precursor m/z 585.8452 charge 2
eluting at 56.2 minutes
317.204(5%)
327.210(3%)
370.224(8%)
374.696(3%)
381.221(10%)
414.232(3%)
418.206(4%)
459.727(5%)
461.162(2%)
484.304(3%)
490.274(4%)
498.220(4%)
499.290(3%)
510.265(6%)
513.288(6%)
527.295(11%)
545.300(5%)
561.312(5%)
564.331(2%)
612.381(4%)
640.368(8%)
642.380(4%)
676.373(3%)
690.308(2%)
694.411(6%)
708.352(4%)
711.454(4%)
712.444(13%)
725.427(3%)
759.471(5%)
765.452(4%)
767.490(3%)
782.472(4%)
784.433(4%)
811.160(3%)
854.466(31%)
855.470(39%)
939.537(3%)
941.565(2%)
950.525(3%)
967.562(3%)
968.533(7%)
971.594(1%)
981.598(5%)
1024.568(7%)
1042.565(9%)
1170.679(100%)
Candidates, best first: {"RLGAEIVDLGK": 0.99}
Chemical formula: C51H91N15O16
Monoisotopic mass: 1169.6768 Da
Matched intensity: 53%
Backbone bonds with an ion: 7 of 10
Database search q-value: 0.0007
Source protein: Dual-action ribosomal maturation protein DarP (darP, P0A8X1)
Protein positions: 41-51
Residues the ladder does not order: R1-G3, A4-E5
Peak labels:
317.204(5%) [?]
327.210(3%) [b(3)]
370.224(8%) [b(7)(2+)]
374.696(3%) [?]
381.221(10%) [b(4)-NH3]
414.232(3%) [y(4)-H2O]
418.206(4%) [?]
459.727(5%) [?]
461.162(2%) [?]
484.304(3%) [?]
490.274(4%) [?]
498.220(4%) [?]
499.290(3%) [y(10)-NH3(2+)]
510.265(6%) [b(5)-NH3]
513.288(6%) [?]
527.295(11%) [b(5)]
545.300(5%) [?]
561.312(5%) [?]
564.331(2%) [?]
612.381(4%) [a(6)]
640.368(8%) [b(6)]
642.380(4%) [?]
676.373(3%) [?]
690.308(2%) [?]
694.411(6%) [?]
708.352(4%) [?]
711.454(4%) [?]
712.444(13%) [?]
725.427(3%) [?]
759.471(5%) [?]
765.452(4%) [?]
767.490(3%) [?]
782.472(4%) [?]
784.433(4%) [?]
811.160(3%) [?]
854.466(31%) [b(8)]
855.470(39%) [?]
939.537(3%) [?]
941.565(2%) [?]
950.525(3%) [b(9)-NH3]
967.562(3%) [b(9)]
968.533(7%) [?]
971.594(1%) [?]
981.598(5%) [?]
1024.568(7%) [b(10)]
1042.565(9%) [?]
1170.679(100%) [parent]

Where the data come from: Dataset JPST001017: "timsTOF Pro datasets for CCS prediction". Biological source: Escherichia coli. Tryptic digest of Escherichia coli proteins was fractionated by strong cation exchange (SCX) StageTips and measured on a trapped ion mobility instrument. The data serve to test a model that predicts peptide collision cross section (CCS) values. Tryptic digest of E. coli proteins, SCX StageTip fractionation, LC-MS/MS on timsTOF Pro with trapped ion mobility. Digestion of the proteins employed trypsin. The data come from timsTOF Pro.